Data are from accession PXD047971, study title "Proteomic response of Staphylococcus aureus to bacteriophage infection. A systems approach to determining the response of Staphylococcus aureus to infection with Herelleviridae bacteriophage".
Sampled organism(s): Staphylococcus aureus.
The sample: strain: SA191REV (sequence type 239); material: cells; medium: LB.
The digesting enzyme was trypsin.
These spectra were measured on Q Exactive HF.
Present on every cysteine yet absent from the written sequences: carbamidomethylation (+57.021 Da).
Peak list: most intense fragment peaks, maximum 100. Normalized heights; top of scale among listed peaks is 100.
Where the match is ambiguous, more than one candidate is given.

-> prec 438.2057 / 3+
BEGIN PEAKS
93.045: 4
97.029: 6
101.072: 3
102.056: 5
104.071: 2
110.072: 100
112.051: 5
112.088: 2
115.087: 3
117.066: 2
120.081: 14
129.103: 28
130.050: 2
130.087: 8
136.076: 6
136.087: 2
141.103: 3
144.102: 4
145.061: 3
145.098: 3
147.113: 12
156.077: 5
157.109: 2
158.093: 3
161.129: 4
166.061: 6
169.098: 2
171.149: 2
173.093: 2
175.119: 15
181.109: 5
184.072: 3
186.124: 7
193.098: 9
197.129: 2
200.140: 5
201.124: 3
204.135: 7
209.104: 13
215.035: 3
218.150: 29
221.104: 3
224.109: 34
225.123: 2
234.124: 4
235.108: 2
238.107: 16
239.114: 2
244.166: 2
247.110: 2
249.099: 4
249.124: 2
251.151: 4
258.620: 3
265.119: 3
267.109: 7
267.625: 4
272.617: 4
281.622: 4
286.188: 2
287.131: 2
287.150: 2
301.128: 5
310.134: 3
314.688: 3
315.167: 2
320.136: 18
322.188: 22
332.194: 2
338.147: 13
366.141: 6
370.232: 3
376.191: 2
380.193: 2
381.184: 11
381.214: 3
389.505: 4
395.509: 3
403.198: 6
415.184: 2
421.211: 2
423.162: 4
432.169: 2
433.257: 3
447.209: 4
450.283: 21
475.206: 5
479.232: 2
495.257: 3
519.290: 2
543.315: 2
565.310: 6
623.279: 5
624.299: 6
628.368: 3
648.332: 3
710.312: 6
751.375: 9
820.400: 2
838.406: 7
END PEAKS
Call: not identified